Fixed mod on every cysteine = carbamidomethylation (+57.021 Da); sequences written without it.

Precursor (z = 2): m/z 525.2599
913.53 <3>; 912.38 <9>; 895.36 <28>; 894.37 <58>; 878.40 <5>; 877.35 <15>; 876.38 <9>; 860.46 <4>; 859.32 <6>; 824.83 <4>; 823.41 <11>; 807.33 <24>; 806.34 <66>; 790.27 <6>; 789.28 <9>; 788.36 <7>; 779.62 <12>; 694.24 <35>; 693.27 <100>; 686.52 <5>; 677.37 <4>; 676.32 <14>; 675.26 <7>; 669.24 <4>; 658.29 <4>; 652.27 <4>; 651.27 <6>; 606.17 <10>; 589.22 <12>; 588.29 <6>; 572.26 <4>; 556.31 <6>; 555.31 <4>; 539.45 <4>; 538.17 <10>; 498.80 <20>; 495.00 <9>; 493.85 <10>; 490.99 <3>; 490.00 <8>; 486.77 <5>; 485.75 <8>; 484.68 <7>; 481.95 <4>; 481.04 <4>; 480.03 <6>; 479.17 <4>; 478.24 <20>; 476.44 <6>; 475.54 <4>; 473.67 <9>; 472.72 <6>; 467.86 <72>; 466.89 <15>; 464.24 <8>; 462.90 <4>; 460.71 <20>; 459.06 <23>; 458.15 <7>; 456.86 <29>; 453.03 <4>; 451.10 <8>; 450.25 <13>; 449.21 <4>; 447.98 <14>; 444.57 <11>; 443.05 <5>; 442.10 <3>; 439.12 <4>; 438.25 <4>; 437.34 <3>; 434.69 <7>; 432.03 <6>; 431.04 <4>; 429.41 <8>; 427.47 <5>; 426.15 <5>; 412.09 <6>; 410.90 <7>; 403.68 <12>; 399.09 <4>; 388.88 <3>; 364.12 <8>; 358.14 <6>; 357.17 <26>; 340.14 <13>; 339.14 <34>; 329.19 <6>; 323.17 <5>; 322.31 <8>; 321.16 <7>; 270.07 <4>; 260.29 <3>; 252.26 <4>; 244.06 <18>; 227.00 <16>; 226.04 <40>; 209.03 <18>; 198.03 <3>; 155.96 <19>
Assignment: DKLSQNHAH [secure, 99%]
Modified residues: none
Molecular formula: C43H68N16O15
Calculated monoisotopic mass: 1048.5050 Da
Bond coverage: 8 of 8
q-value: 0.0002
Neutral mass: 1048.505 Da
Explained peaks:
693.27 → y6
467.86 → y8^2
806.34 → y7
894.37 → b8
226.04 → b2-H2O
694.24 → y6 isotope
339.14 → b3-H2O
895.36 → b8 isotope
357.17 → b3
807.33 → y7 isotope
478.24 → y4
155.96 → y1
209.03 → y2-H2O
244.06 → b2
877.35 → b8-NH3
589.22 → y5-NH3
823.41 → b7
606.17 → y5
789.28 → y7-NH3
876.38 → b8-H2O
364.12 → y3
788.36 → y7-H2O
675.26 → y6-H2O
329.19 → a3
358.14 → b3 isotope
790.27 → y7-NH3 isotope
426.15 → b4-H2O
878.40 → b8-NH3 isotope
479.17 → y4 isotope
669.24 → b6-NH3
572.26 → b5
555.31 → b5-NH3

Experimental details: Sample species: Schizosaccharomyces pombe OY26. Conditions of this sample: strain: oy26; material: whole cell lysate; extract: in-gel digest with AspN. Enzyme: Asp-N. The mass spectrometer used was LTQ Orbitrap Elite, with CID as the fragmentation method. Fragment masses are of low resolution, good to about 0.5 m/z.